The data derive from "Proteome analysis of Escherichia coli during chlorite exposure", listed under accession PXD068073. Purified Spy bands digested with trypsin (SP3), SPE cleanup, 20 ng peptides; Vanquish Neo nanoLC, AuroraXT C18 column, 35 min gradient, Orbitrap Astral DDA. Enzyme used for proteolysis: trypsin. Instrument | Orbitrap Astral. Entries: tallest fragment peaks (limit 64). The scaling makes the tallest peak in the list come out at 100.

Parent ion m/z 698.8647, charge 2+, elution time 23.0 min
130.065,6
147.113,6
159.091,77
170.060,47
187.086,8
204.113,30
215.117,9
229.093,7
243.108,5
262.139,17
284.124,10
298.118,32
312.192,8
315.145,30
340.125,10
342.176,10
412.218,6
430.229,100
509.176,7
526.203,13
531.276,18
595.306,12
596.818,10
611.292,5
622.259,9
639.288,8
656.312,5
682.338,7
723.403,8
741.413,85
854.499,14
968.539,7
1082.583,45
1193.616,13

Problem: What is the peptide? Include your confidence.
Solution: WQNNLPLTPADK
Est. probability: 99%
Runners-up: none close

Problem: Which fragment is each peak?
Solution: 147.113 -> y1, 262.139 -> y2, 430.229 -> y4, 531.276 -> y5, 741.413 -> y7, 854.499 -> y8, 968.539 -> y9, 1082.583 -> y10, 315.145 -> b2, 656.312 -> b5, 412.218 -> y4-H2O, 723.403 -> y7-H2O, 1193.616 -> y11-NH3, 596.818 -> y11-H2O++, 298.118 -> b2-NH3, 526.203 -> b4-NH3, 639.288 -> b5-NH3, 229.093 -> int(NN), 243.108 -> int(QN), 284.124 -> int(PAD), 312.192 -> int(PLT), 342.176 -> int(NNL), 595.306 -> int(PLTPAD), 159.091 -> W immonium